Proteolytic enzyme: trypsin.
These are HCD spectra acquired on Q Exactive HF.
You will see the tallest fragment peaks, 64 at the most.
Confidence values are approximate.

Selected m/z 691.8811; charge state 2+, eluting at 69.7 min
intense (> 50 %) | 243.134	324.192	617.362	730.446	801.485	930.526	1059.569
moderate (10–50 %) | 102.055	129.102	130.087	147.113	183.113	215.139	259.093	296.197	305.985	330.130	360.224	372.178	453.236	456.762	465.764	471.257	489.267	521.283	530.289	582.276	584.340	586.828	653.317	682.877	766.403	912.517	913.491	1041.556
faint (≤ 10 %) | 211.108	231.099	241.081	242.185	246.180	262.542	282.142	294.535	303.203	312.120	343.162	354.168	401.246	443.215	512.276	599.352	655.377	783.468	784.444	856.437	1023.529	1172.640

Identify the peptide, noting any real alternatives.
(pyro)-QVIEEALKEGGVK 0.99

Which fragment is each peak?
102.055 is Imm-E, 129.102 is y1-H2O+, 130.087 is y1-NH3+, 147.113 is y1+, 183.113 is a2+, 211.108 is b2+, 215.139 is internal IE-CO, 231.099 is internal EE-CO, 241.081 is internal EE-H2O, 242.185 is internal LK, 243.134 is internal IE, 246.180 is y2+, 259.093 is internal EE, 296.197 is a3+, 303.203 is y3+, 312.120 is internal EEA-H2O, 324.192 is b3+, 330.130 is internal EEA, 343.162 is internal EGGV, 354.168 is internal IEE-H2O, 360.224 is y4+, 372.178 is internal IEE, 401.246 is y8++, 443.215 is internal IEEA, 453.236 is b4+, 456.762 is y9-H2O++, 465.764 is y9++, 471.257 is y5-H2O+, 489.267 is y5+, 512.276 is b9++, 521.283 is y10-H2O++, 530.289 is y10++, 582.276 is b5+, 586.828 is y11++, 599.352 is y6-H2O+, 617.362 is y6+, 653.317 is b6+, 682.877 is precursor-H2O++, 730.446 is y7+, 766.403 is b7+, 783.468 is y8-H2O+, 801.485 is y8+, 912.517 is y9-H2O+, 913.491 is y9-NH3+, 930.526 is y9+, 1023.529 is b9+, 1041.556 is y10-H2O+, 1059.569 is y10+, 1172.640 is y11+